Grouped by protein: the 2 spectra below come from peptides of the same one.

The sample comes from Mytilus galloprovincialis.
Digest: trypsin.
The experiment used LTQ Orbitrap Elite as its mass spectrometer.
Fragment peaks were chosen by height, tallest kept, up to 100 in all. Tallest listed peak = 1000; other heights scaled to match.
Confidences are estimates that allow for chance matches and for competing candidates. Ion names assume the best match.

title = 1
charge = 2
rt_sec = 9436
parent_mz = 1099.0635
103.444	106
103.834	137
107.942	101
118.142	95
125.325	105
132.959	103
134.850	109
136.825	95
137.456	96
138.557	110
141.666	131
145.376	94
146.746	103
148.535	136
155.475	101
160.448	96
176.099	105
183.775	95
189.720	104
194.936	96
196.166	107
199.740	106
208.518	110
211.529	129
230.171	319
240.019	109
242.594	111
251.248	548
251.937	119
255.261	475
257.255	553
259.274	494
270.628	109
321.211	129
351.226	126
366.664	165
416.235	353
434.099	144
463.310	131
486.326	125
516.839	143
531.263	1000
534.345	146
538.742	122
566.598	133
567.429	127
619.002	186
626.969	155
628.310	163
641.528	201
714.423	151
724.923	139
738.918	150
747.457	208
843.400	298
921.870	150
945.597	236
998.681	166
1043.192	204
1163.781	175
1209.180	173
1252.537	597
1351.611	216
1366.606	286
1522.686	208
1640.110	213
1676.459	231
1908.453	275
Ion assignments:
463.310	y2 +SK[TMT6plex]
534.345	y3 +A
747.457	y5 +NV
945.597	y7 +VV
416.235	b2 +[TMT6plex]-AD
531.263	b3 +D
628.310	b4 +P
843.400	b6 +TN
1252.537	b9 +YMD
1351.611	b10 +V
230.171	tag ion
ID: [TMT6plex]-ADDPTNYMDVVNVASK[TMT6plex]
Posterior probability: 99%

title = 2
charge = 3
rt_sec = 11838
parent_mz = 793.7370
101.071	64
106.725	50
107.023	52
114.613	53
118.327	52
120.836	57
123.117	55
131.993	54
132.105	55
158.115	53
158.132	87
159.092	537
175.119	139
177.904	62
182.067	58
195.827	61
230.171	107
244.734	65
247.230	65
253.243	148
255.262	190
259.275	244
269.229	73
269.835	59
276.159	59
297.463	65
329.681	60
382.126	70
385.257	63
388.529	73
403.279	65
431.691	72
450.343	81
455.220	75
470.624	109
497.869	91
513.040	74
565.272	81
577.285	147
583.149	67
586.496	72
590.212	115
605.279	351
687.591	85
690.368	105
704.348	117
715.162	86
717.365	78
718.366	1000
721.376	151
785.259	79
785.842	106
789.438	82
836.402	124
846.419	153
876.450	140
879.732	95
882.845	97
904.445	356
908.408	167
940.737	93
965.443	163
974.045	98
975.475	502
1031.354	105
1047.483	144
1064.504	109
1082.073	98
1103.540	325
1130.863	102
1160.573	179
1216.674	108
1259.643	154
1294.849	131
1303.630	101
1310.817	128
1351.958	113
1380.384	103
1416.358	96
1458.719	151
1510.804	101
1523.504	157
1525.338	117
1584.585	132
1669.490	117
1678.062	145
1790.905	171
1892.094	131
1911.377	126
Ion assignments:
175.119	y1 +R
721.376	y5
836.402	y6 +D
965.443	y7 +E
1064.504	y8 +V
605.279	b3 +[TMT6plex]-DME
718.366	b4 +L
904.445	b5 +W
975.475	b6 +A
1103.540	b7 +Q
704.348	y5-NH3
1047.483	y8-NH3
1160.573	y9-NH3
1259.643	y10-NH3
1458.719	y12-NH3
577.285	a3
690.368	a4
876.450	a5
101.071	imm. Q
159.092	imm. W
230.171	tag ion
ID: [TMT6plex]-DMELWAQVLVEDNEFRR
Posterior probability: 99%

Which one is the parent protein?
Clathrin heavy chain (MGAL_10B026917, A0A8B6GYC9).